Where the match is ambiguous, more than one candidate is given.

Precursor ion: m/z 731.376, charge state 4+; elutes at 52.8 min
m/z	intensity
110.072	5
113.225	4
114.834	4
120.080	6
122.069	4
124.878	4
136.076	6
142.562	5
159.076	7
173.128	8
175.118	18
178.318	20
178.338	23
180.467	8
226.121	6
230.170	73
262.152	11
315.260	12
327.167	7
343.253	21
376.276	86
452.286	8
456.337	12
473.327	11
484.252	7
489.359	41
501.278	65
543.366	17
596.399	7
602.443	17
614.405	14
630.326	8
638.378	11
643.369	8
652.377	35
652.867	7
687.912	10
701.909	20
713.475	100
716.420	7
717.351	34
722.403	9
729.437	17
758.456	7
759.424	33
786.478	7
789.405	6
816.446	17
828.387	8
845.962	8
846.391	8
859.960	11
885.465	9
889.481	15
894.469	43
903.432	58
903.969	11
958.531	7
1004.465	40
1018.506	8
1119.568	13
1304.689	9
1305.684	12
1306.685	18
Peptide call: (tmt)-IISAN(deam)GC(cam)K(tmt)VDNSSLTGESEPQTR (prob. 99%)
Modifications: a TMT 6/10/11-plex tag on the N-terminus, deamidation on N5, carbamidomethylation on C7 and a TMT 6/10/11-plex tag on K8 | Theoretical neutral mass: 2921.4806 Da | Cleavages seen: 16 of 22 | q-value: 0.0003 | Taxon: Homo sapiens
Interpreted peaks:
110.072	5	n/a
113.225	4	n/a
114.834	4	n/a
120.080	6	n/a
122.069	4	n/a
124.878	4	n/a
136.076	6	n/a
142.562	5	n/a
159.076	7	internal-SA
173.128	8	n/a
175.118	18	y1+
178.318	20	n/a
178.338	23	n/a
180.467	8	n/a
226.121	6	internal-PQ
230.170	73	cleaved tag
262.152	11	n/a
315.260	12	a1+
327.167	7	internal-PQT
343.253	21	b1+
376.276	86	n/a
452.286	8	n/a
456.337	12	b2+
473.327	11	n/a
484.252	7	y4-NH3+
489.359	41	n/a
501.278	65	y4+
543.366	17	b3+
596.399	7	b4-H2O+
602.443	17	n/a
614.405	14	b4+
630.326	8	y5+
638.378	11	n/a
643.369	8	b8-H2O++
652.377	35	b8++
652.867	7	n/a
687.912	10	n/a
701.909	20	b9++
713.475	100	n/a
716.420	7	n/a
717.351	34	y6+
722.403	9	n/a
729.437	17	b5+
758.456	7	n/a
759.424	33	b10++
786.478	7	n/a
789.405	6	n/a
816.446	17	b11++
828.387	8	y7-H2O+
845.962	8	n/a
846.391	8	y7+
859.960	11	b12++
885.465	9	n/a
889.481	15	n/a
894.469	43	b13-H2O++
903.432	58	n/a
903.969	11	n/a
958.531	7	n/a
1004.465	40	y9+
1018.506	8	n/a
1119.568	13	n/a
1304.689	9	n/a
1305.684	12	n/a
1306.685	18	n/a

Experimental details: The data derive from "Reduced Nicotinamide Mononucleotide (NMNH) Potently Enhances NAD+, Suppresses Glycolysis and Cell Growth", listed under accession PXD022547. The sample comes from Homo sapiens. Sample conditions: material: cultured cells. Proteins were digested with trypsin. Mass spectrometer Orbitrap Fusion Lumos, fragmentation HCD.